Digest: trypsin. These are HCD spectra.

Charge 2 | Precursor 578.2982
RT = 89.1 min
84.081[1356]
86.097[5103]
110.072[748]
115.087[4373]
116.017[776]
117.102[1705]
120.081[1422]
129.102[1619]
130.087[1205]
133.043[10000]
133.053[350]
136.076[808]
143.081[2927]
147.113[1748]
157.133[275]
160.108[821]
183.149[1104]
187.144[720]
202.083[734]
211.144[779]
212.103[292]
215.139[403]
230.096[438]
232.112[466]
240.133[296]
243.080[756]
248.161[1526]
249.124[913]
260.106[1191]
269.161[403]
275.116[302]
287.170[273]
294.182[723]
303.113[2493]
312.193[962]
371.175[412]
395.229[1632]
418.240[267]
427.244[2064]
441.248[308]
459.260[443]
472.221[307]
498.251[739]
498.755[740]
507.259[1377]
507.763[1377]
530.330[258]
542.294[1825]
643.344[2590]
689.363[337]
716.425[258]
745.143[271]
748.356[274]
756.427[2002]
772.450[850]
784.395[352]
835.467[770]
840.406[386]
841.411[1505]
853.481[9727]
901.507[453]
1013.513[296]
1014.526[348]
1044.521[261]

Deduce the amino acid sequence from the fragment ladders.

Precursor m/z 578.2982, charge 2+, neutral mass 1154.582 Da.

From a start of water plus a proton (19.018), the y ions read from the C-terminal end:
y1 147.113: +128.095 = K
y2 248.161: +101.048 = T
y3 395.229: +147.068 = F
y4 542.294: +147.065 = F
y5 643.344: +101.050 = T
y6 756.427: +113.083 = L/I
y7 853.481: +97.054 = P
y8 1013.513: +160.032 = C(+57.02)
MH+ exceeds the last y ion by 142.08, corresponding to a mass that would fit A + A

b-ion ladder, read starting at the N-terminus, from a single proton (1.007):
b? 143.081: +142.074 = a mass that would fit A + A
b? 303.113: +160.032 = C(+57.02)

These singly charged ions give only part of the sequence: <142.074>C[Carbamidomethyl]PLTFFTK. Read L as L or I.

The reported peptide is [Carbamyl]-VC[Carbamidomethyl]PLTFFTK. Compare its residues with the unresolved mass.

The gap of 142.074 is [Carbamyl]-V, calculated 142.074.
Peptide mass: 1154.579 Da (calculated).

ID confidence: almost certain
Peak identities: {"84.081": "imm K-NH3", "86.097": "imm L/I", "115.087": "a_1", "120.081": "imm F", "129.102": "y_1-H2O", "130.087": "y_1-NH3", "133.043": "imm C(cam)", "143.081": "b_1", "147.113": "y_1", "183.149": "int. PL-CO", "187.144": "int. LT-CO", "211.144": "int. PL", "215.139": "int. LT", "248.161": "y_2", "249.124": "int. TF", "275.116": "a_2", "294.182": "int. PLT-H2O", "303.113": "b_2", "312.193": "int. PLT", "371.175": "int. C[Carbamidomethyl]PL", "395.229": "y_3", "418.240": "y_7-H2O++", "427.244": "y_7++", "459.260": "int. PLTF", "472.221": "int. C[Carbamidomethyl]PLT", "498.251": "y_8-H2O++", "498.755": "y_8-H2O++ M+1", "507.259": "y_8++", "507.763": "y_8++ M+1", "542.294": "y_4", "643.344": "y_5", "756.427": "y_6", "835.467": "y_7-H2O", "853.481": "y_7", "1013.513": "y_8"}